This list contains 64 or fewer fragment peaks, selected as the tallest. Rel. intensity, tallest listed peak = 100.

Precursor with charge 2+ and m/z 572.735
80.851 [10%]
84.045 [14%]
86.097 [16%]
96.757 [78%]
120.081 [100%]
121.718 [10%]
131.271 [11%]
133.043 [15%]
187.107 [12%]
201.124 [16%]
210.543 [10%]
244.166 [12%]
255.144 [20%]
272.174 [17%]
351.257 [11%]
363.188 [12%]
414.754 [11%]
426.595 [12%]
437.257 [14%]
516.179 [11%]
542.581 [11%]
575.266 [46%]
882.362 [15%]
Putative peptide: FDC[Carbamidomethyl]FPDTDK (0.90)
PTMs: carbamidomethylation on C3
Monoisotopic mass: 1143.4543 Da
Intensity explained: 39%
From protein: P-type domain-containing protein (TRIADDRAFT_56703, B3RWC6)
Residues the ladder does not order: F1-D2, C3-F4, P5-D6, T7-K9
Identified fragments:
m/z 120.081: F immonium
m/z 575.266: y5
m/z 133.043: C(cam) immonium
m/z 882.362: y7
m/z 363.188: y3

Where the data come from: Organism(s): Trichoplax sp. H2. Experimental condition: material: whole animals. Digestion of the proteins employed trypsin. Spectra from Q Exactive, fragmentation method HCD.